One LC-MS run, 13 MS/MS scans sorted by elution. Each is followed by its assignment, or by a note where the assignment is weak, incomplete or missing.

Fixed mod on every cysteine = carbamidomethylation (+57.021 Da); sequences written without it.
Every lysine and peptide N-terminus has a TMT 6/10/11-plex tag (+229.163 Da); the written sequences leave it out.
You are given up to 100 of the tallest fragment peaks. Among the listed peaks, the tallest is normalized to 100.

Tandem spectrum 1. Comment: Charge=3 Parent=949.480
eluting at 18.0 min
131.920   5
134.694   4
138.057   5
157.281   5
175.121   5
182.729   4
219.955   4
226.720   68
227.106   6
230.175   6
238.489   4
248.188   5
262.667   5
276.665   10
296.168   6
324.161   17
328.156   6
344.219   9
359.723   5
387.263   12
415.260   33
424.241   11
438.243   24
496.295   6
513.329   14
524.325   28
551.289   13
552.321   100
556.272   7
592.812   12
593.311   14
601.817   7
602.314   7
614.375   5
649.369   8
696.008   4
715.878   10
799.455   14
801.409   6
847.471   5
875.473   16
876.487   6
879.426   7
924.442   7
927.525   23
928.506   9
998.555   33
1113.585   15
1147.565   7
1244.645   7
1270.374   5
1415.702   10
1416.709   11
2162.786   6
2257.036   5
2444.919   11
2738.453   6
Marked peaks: y1 175.12, int(PE) 227.11, cleaved tag 230.18, b3^2 276.67, int(PPE) 324.16, int(PET) 328.16, b1 344.22, a2 387.26, b2 415.26, b6^2 438.24, y4-17 496.30, y4 513.33, a3 524.33, b8^2 551.29, b3 552.32, int(PETLD) 556.27, b9-18^2 592.81, b9-17^2 593.31, b9^2 601.82, b9^2 isotope 602.31, y5 614.38, b4 649.37, b11^2 715.88, y7 799.46, b13^2 801.41, a6 847.47, b6 875.47, b6 isotope 876.49, b15^2 924.44, y9 927.53, y10 998.56, y11 1113.59, y22^2 1147.57, y12 1244.65, y14 1415.70, y14 isotope 1416.71
Candidate: NAHPPEPETLDGNMDAGAGQTPQLR picked at isotope +1
Confidence: 0.99
Other possibilities: none close
Formula: C116[13C]4H190N35[15N]O42S
Share of listed intensity explained: 74%

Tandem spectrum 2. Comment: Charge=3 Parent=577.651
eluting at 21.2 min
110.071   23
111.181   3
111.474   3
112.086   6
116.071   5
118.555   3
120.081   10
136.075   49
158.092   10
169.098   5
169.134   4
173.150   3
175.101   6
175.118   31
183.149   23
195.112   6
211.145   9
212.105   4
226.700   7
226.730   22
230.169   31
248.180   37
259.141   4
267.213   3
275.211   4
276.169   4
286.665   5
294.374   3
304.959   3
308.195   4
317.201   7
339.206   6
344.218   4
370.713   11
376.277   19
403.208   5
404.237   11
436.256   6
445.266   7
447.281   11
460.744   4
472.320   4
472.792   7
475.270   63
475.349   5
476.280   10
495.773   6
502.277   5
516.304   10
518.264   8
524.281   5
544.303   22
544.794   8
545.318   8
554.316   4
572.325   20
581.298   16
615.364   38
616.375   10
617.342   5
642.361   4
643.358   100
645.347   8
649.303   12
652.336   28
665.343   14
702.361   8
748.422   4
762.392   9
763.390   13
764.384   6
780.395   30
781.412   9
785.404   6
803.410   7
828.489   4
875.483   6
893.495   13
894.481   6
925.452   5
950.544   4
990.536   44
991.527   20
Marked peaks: Imm-R-17 112.09, Imm-F 120.08, y1-17 158.09, int(AP) 169.10, y1 175.12, int(PL-28) 183.15, int(PP) 195.11, int(PL) 211.15, cleaved tag 230.17, y2-17 259.14, y2 276.17, int(PPL) 308.20, b1 317.20, int(PLQ) 339.21, b2 404.24, int(PPLQ) 436.26, a3 447.28, b3 475.27, int(PAPPL) 476.28, y9^2 495.77, y4 524.28, y10^2 544.30, b4-18 554.32, b4 572.33, y5 581.30, a5 615.36, a5 isotope 616.38, b5 643.36, y6 652.34, y7-18 762.39, y7-17 763.39, y7-17 isotope 764.38, y7 780.40, y8-18 875.48, y8 893.50, b8 950.54, y9 990.54, y9 isotope 991.53
Candidate: SSAPAPPLQAGTFTR picked at isotope +1
Confidence: 0.90
Other possibilities: none close
Formula: C74[13C]4H125N20[15N]O23
Share of listed intensity explained: 63%

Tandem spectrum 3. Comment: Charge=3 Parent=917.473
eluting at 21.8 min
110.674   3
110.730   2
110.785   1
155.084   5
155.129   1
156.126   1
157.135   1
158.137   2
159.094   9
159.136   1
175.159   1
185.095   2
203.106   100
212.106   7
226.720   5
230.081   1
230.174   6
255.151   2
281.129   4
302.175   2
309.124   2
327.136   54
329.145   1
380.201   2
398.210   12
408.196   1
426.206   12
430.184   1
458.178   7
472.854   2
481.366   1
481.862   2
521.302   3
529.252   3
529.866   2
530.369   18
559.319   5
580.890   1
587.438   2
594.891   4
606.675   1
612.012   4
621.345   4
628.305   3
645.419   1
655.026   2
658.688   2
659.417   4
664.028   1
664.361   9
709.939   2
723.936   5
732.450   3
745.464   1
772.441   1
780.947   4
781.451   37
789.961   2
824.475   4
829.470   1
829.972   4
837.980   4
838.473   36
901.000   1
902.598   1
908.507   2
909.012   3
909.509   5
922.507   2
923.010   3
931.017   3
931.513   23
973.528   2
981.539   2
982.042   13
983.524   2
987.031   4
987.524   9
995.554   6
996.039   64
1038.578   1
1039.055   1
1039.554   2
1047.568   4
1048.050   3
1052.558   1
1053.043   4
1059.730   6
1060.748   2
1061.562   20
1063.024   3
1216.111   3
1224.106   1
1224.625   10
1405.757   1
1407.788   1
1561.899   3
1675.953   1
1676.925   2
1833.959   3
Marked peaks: int(PG) 155.08, Imm-W 159.09, y2-18 185.10, y2 203.11, int(PGG) 212.11, int(DN) 230.08, cleaved tag 230.17, y3 302.18, int(PGGD) 327.14, int(PGGDV) 426.21, int(NWE) 430.18, b2^2 472.85, b3^2 530.37, b1 587.44, b4^2 594.89, y7 628.31, b5^2 659.42, b6^2 723.94, b7-18^2 772.44, b7^2 781.45, b8-18^2 829.47, b8-18^2 isotope 829.97, b8^2 838.47, b9-18^2 922.51, b9-17^2 923.01, b9^2 931.51, b10-18^2 987.03, b10-17^2 987.52, b10^2 996.04, b11-18^2 1052.56, b11-17^2 1053.04, b3 1059.73, b3 isotope 1060.75, b11^2 1061.56, b15-17^2 1216.11, b15^2 1224.63, b7 1561.90, b8 1675.95
Candidate: KKDEEEDNWEMPGGDVPS picked at isotope +1
Confidence: 0.99
Other possibilities: none close
Formula: C110[13C]12H188N25[15N]3O41S
Share of listed intensity explained: 73%

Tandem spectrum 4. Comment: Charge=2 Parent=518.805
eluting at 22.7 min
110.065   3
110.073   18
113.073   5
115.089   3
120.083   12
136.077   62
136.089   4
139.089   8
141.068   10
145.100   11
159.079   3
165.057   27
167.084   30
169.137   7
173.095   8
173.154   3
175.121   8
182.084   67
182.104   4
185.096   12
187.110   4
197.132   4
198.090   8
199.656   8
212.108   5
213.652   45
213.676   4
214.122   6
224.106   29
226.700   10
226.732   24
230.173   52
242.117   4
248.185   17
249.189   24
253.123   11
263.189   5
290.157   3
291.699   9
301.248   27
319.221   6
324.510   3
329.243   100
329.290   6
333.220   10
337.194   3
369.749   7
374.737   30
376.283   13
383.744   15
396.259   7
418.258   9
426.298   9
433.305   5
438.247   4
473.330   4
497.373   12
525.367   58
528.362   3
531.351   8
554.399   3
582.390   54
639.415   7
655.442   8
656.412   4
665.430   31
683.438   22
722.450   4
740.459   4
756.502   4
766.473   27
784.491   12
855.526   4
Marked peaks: Imm-Y 136.08, int(GT-18) 141.07, int(TA-28) 145.10, int(GT) 159.08, int(PV-28) 169.14, int(TA) 173.10, y1 182.08, int(PV) 197.13, cleaved tag 230.17, y2 253.12, a1 301.25, b1 329.24, b2 426.30, a3 497.37, b3 525.37, a4 554.40, b4 582.39, a5 655.44, b5-18 665.43, b5 683.44, a6 756.50, b6-18 766.47, b6 784.49, b7 855.53
Candidate: VPVGTTAY
Confidence: 0.99
Other possibilities: none close
Formula: C45[13C]4H78N9[15N]O14
Share of listed intensity explained: 55%

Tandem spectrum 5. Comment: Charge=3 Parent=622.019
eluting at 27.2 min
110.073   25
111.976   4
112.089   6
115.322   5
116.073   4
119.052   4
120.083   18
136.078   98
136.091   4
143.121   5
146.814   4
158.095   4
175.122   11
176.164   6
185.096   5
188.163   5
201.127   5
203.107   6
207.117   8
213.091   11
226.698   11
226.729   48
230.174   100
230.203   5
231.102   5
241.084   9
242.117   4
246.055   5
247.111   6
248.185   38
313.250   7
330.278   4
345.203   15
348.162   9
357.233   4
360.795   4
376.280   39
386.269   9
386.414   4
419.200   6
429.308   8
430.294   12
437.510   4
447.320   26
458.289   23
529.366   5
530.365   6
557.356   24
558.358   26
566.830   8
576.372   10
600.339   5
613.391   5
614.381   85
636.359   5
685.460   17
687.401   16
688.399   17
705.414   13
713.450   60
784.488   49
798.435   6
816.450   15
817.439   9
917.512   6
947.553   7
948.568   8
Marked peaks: no ion series assigned
Candidate: no peptide assigned

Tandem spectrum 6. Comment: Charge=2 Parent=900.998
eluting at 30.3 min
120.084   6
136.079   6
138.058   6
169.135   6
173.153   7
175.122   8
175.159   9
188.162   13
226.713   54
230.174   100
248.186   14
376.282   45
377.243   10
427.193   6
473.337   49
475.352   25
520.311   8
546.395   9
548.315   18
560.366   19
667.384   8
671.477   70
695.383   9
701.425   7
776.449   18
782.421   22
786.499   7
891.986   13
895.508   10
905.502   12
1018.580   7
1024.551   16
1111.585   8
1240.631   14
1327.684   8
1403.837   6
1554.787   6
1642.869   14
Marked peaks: Imm-F 120.08, cleaved tag 230.17, y1 376.28, b1 377.24, y2 473.34, a3 520.31, b3 548.32, y3 560.37, a4 667.38, b4 695.38, y5 776.45, b5 782.42, prec-17^2 891.99, b6 895.51, y6 905.50, y7 1018.58, b7 1024.55, b8 1111.59, b9 1240.63, b10 1327.68
Candidate: FGNFSIESESPK picked at isotope +1
Confidence: 0.99
Other possibilities: none close
Formula: C76[13C]8H128N16[15N]2O25
Share of listed intensity explained: 59%

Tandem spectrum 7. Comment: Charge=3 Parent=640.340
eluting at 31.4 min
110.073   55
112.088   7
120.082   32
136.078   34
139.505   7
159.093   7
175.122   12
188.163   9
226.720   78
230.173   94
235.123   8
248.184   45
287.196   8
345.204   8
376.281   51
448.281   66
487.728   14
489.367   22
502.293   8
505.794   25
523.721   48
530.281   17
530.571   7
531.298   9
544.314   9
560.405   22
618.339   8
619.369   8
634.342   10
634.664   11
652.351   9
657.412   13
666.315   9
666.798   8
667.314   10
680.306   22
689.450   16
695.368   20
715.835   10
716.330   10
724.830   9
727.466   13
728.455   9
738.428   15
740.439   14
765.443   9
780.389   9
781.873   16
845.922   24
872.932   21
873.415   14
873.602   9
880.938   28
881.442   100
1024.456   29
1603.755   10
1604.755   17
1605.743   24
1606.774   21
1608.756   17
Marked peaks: Imm-Y 136.08, cleaved tag 230.17, b1 287.20, y1 376.28, y6^2 448.28, y2 489.37, a3 502.29, y7^2 505.79, b3 530.28, y3 560.41, prec-18^3 634.34, prec-17^3 634.66, y10^2 695.37, b5 780.39, b7 1024.46
Candidate: GNESYEDAIEALK with a sodium ion in place of a proton (+21.982 Da) (unlocalised)
Confidence: 0.90
Other possibilities: none close

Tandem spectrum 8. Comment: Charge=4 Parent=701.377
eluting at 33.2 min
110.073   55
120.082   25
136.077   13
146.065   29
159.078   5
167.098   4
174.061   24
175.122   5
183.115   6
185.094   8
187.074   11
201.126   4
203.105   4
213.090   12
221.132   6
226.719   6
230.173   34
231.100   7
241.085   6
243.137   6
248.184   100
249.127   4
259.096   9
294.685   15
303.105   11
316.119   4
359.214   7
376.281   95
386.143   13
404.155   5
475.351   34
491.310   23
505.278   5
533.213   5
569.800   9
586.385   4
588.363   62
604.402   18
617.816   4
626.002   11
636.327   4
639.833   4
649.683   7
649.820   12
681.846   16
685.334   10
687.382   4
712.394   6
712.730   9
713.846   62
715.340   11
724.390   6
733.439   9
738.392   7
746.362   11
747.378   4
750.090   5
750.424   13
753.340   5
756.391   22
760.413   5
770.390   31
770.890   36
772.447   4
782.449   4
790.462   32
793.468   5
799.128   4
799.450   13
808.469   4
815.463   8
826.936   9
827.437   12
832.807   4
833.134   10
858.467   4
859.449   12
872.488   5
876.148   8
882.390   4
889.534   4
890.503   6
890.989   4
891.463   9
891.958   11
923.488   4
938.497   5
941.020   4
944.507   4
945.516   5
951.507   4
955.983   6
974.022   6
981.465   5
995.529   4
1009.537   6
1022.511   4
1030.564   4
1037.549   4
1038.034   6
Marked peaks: Imm-H 110.07, cleaved tag 230.17, int(GEE) 316.12, b1 359.21, y1 376.28, y2 475.35, b7^2 505.28, b8^2 569.80, y3-18 586.39, y3 604.40, b9^2 649.82, b10^2 685.33, b11^2 713.85, y4 733.44, b12^2 770.39, b12^2 isotope 770.89, y5-18 772.45, y5 790.46, b5 815.46, b13^2 826.94, b13^2 isotope 827.44, b6 872.49, y6 889.53, b14^2 891.46, b14^2 isotope 891.96, b15^2 955.98, b7 1009.54
Candidate: EPM[+15.9949]VIGHECAGIIEEVGEEVK picked at isotope +3
Confidence: 0.99
Other possibilities: none close
Formula: C115[13C]8H201N27[15N]2O40S2
Share of listed intensity explained: 42%

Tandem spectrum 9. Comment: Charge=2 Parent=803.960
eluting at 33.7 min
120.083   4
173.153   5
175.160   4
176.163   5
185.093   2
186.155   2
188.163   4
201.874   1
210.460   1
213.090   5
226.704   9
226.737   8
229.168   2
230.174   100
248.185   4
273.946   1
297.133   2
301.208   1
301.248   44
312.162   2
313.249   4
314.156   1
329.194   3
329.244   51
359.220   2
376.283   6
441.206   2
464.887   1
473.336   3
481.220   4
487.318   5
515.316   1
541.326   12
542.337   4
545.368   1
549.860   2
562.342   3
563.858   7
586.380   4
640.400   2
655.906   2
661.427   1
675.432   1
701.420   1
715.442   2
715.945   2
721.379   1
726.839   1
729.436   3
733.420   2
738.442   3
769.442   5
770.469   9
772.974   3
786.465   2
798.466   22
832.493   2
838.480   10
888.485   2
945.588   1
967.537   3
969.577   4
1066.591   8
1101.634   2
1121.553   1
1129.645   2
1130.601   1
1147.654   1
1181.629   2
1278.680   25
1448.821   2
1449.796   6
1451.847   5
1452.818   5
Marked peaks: Imm-F 120.08, cleaved tag 230.17, y2 297.13, a1 301.25, int(PDV) 312.16, b1 329.24, int(PDVE) 441.21, y4 481.22, b3 541.33, b3 isotope 542.34, b6^2 563.86, int(VEK) 586.38, b4 640.40, b8^2 655.91, int(DVEK) 701.42, b9^2 729.44, b5 769.44, int(PDVEK) 798.47, y5 838.48, y6 967.54, y7 1066.59, y8 1181.63, y9 1278.68
Candidate: VPDVEKPSFM
Confidence: 0.99
Other possibilities: none close
Formula: C68[13C]8H121N13[15N]2O20S
Share of listed intensity explained: 68%

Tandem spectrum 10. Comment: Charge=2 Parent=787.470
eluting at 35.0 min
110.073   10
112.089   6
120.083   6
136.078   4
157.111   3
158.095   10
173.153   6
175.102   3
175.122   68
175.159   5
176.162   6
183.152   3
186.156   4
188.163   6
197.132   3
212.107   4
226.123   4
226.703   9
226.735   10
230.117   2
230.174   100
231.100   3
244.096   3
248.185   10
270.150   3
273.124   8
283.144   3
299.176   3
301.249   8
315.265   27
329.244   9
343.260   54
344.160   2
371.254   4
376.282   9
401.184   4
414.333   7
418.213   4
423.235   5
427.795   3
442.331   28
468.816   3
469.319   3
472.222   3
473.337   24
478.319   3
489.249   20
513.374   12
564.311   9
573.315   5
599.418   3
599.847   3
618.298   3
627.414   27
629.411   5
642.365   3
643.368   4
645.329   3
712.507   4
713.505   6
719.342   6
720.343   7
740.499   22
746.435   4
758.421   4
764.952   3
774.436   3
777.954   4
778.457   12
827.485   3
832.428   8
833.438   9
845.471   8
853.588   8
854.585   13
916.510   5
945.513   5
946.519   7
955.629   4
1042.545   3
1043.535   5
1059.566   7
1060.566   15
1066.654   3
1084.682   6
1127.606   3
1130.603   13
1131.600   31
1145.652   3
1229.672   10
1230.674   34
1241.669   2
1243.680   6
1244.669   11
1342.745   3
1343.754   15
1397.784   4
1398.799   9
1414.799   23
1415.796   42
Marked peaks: Imm-R-17 112.09, y1-18 157.11, y1-17 158.10, y1 175.12, cleaved tag 230.17, int(GAD) 244.10, y2-17 273.12, int(ANL) 299.18, a1 315.27, b1 343.26, y3-17 344.16, y4-17 401.18, a2 414.33, y4 418.21, b2 442.33, y5-17 472.22, y5 489.25, b3 513.37, a4 599.42, y6 618.30, b4 627.41, a5 712.51, a5 isotope 713.51, y7 719.34, y7 isotope 720.34, b5 740.50, prec-17^2 777.95, prec-17^2 isotope 778.46, y8 832.43, y8 isotope 833.44, b6 853.59, b6 isotope 854.59, y9 945.51, y9 isotope 946.52, y10-17 1042.55, y10-17 isotope 1043.54, y10 1059.57, y10 isotope 1060.57, b8-17 1066.65, y11 1130.60, y11 isotope 1131.60, y12 1229.67, y12 isotope 1230.67
Candidate: LVANLITEAGADR picked at isotope +2
Confidence: 0.99
Other possibilities: none close
Formula: C65[13C]4H119N18[15N]O22
Share of listed intensity explained: 63%

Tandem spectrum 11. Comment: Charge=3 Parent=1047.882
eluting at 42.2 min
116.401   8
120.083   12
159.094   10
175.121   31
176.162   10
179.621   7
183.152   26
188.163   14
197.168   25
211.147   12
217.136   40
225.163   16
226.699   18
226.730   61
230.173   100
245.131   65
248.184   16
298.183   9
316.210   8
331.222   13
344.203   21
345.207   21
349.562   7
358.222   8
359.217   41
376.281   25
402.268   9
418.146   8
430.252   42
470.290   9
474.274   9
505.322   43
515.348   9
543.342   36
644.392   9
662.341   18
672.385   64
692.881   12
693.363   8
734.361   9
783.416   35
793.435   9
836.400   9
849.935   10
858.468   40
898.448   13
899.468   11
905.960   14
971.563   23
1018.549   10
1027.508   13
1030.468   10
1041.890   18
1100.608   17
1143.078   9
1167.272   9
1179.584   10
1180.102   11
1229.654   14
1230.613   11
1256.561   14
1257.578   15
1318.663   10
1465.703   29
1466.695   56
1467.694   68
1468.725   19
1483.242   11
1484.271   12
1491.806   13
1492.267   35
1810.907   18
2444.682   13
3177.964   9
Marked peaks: Imm-W 159.09, cleaved tag 230.17, a1 331.22, b1 359.22, y1 376.28, a2 402.27, b2 430.25, y2 505.32, a3 515.35, b3 543.34, a4 644.39, b4 672.39, y7^2 692.88, y4 783.42, y10^2 849.94, b5 858.47, y5 898.45, y11^2 899.47, b6 971.56, y6 1027.51, prec-17^3 1041.89, b7 1100.61, b16^2 1179.58, b16^2 isotope 1180.10, b8 1229.65, b18^2 1318.66
Candidate: EALEWLEENVNAEKEDYDEK picked at isotope +1
Confidence: 0.80
Other possibilities: EALEWLEEN[+0.9840]VNAEKEDYDEK (confidence 0.15)

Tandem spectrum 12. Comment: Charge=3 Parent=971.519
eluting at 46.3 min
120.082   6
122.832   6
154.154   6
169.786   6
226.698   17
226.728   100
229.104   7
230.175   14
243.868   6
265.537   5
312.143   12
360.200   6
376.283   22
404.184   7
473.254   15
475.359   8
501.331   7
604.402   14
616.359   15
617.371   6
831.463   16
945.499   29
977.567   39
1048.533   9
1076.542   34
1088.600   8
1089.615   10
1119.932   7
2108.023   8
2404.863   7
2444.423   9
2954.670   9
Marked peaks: Imm-F 120.08, int(MP) 229.10, cleaved tag 230.18, y1 376.28, y2 475.36, b3 501.33, y3 604.40, b4 616.36, b4 isotope 617.37, b6 831.46, b7 945.50, y6 977.57, a8 1048.53, b8 1076.54, y7-17 1088.60, y7-17 isotope 1089.62
Candidate: ATVDTNNMPMTGVVFQPFEEVK
Confidence: 0.90
Other possibilities: none close
Formula: C124[13C]8H208N28[15N]2O39S2
Share of listed intensity explained: 52%

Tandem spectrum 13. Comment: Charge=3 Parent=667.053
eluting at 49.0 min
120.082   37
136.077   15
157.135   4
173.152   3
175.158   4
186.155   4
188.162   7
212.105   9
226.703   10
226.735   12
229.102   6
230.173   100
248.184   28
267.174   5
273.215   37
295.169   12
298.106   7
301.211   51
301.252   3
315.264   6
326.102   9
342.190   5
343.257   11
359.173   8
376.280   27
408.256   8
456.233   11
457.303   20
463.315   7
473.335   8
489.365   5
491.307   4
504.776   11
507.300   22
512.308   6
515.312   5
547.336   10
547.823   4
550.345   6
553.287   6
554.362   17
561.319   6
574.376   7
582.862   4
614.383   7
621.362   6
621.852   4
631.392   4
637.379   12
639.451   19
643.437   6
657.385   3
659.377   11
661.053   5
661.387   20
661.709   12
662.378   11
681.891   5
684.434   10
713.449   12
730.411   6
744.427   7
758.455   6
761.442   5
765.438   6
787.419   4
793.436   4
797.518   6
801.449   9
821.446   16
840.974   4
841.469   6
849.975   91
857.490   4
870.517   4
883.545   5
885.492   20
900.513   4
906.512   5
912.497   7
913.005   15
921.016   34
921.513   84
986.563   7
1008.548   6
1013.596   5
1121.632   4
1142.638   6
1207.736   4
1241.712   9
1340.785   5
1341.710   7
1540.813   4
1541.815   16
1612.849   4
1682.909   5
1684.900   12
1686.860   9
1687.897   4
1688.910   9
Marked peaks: no ion series assigned
Candidate: no peptide assigned

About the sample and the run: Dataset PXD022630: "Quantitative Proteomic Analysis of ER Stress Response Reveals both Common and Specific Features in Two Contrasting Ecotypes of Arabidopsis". Material from Arabidopsis thaliana was analysed. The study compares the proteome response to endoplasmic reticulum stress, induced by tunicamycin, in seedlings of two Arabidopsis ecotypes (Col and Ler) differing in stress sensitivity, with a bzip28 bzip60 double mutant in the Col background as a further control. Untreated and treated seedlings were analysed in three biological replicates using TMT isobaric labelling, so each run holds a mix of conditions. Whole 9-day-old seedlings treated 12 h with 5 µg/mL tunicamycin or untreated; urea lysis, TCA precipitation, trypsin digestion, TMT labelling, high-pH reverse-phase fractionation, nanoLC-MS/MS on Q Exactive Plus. Recorded for this sample: material: whole seedlings. Proteins were digested with trypsin. Fragmentation used: HCD.